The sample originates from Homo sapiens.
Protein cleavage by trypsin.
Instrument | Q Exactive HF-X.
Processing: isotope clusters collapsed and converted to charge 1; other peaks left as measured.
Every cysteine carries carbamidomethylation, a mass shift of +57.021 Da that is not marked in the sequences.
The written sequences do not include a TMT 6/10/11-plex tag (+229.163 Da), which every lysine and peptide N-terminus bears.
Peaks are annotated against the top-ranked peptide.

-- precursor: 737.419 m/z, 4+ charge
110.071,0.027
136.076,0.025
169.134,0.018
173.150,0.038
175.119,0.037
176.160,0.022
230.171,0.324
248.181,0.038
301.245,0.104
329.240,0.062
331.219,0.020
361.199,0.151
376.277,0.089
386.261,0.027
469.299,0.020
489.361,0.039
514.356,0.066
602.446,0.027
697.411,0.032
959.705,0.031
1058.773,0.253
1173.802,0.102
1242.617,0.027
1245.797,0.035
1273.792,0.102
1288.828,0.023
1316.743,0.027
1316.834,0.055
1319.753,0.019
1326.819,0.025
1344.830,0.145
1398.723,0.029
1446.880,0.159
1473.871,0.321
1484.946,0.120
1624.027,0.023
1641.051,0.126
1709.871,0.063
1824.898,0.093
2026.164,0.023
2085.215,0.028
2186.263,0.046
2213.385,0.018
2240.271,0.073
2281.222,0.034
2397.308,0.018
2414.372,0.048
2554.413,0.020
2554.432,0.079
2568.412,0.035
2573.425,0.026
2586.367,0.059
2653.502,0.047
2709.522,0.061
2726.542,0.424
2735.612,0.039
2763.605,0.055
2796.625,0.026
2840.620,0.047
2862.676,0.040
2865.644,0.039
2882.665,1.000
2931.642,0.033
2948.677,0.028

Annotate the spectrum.
y1 = 376.277, y2 = 489.361, y3 = 602.446, y4 = 959.705, y5 = 1058.773, y6 = 1173.802, y7 = 1288.828, y9 = 1484.946, y10 = 1641.051, y14 = 2085.215, y15 = 2186.263, y17 = 2414.372, b1 = 329.240, b2 = 386.261, y10-NH3 = 1624.027, y19-CH4SO = 2554.432, b3-CH4SO = 469.299, b5-CH4SO = 697.411, b10-CH4SO = 1242.617, b11-CH4SO = 1398.723, b14-CH4SO = 1709.871, b15-CH4SO = 1824.898, b17-CH4SO = 2281.222, a1 = 301.245, cleaved tag = 230.171

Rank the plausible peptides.
VGM(+15.99)VETNSQDRPVDDVKIIK [near certain, 99%]

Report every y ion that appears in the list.
y1, y2, y3, y4, y5, y6, y7, y9, y10, y14, y15 and y17.

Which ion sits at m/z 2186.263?
The peak at m/z 2186.263 belongs to y15, i.e. the last 15 residues (TNSQDRPVDDVKIIK), charge 1+.

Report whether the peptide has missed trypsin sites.
Total missed: 1 (after K17).